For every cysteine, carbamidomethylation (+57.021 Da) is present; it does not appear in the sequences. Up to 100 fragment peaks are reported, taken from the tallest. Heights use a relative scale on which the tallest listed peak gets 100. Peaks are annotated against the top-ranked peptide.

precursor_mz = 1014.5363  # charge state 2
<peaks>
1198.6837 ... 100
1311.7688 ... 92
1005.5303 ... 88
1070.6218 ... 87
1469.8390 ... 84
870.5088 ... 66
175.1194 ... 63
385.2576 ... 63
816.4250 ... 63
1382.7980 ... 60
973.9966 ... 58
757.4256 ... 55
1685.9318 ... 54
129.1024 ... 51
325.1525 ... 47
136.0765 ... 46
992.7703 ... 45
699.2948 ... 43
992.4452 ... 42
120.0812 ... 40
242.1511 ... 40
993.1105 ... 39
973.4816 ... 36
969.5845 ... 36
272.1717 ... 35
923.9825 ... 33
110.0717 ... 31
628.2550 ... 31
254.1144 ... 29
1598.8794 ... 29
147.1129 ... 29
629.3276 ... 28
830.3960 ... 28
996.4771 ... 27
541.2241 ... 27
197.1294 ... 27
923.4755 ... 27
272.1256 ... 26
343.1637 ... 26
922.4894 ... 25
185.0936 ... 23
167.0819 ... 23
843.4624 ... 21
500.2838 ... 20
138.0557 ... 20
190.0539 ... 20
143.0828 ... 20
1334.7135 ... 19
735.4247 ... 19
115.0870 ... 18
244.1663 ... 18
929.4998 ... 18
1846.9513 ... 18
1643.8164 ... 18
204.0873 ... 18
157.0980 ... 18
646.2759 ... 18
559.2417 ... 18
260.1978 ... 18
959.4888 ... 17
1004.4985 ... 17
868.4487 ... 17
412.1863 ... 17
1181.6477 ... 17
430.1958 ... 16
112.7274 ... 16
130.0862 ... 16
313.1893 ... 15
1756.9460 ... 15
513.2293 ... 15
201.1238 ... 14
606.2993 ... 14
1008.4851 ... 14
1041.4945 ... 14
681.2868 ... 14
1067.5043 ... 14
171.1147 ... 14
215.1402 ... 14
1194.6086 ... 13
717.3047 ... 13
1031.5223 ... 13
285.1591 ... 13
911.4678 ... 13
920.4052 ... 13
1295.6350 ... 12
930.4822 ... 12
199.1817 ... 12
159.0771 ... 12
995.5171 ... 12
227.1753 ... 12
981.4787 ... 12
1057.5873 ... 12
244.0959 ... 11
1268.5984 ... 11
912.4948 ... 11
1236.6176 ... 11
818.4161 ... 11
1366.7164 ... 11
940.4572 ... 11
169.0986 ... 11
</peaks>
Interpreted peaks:
y1: 175.1194
y2: 272.1717
y3: 385.2576
y4: 500.2838
y5: 629.3276
y6: 757.4256
y7: 870.5088
y8: 969.5845
y9: 1070.6218
y10: 1198.6837
y11: 1311.7688
y12: 1382.7980
y13: 1469.8390
y13(2+): 735.4247
y14: 1598.8794
y15: 1685.9318
y15(2+): 843.4624
y16: 1756.9460
y17(2+): 922.4894
b2: 185.0936
b3: 272.1256
b4: 343.1637
b5: 430.1958
b6: 559.2417
b7: 646.2759
b8: 717.3047
b9: 830.3960
b16: 1643.8164
y10-NH3: 1181.6477
b2-H2O: 167.0819
b3-H2O: 254.1144
b4-H2O: 325.1525
b5-H2O: 412.1863
b6-H2O: 541.2241
b7-H2O: 628.2550
b8-H2O: 699.2948
b11-H2O: 1041.4945
a2: 157.0980
precursor-H2O(2+): 1005.5303
AS internal: 159.0771
TV internal: 201.1238
LQ internal: 242.1511
ALQ internal: 313.1893
Match: (+42.01)-AASASESALQTVIKEDLPR
Estimated confidence: 0.85
Elemental formula: C86H146N24O32
Theoretical neutral mass: 2027.0535 Da
Bonds covered: 17 of 18
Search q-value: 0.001
Neutral mass: 2027.058 Da

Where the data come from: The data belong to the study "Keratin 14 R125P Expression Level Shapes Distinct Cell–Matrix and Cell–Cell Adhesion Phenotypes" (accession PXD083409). The sample comes from Homo sapiens. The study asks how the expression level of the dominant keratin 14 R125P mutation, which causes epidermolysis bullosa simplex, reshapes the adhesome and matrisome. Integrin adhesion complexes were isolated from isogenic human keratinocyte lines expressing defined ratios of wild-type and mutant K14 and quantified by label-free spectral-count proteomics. Recorded for this sample: material: integrin adhesion complexes from keratinocytes; time: 72 h culture; extract: DTBP-crosslinked integrin adhesion complex isolation, in-gel trypsin digestion. The proteins had been digested by trypsin. Acquisition was done on Q Exactive HF.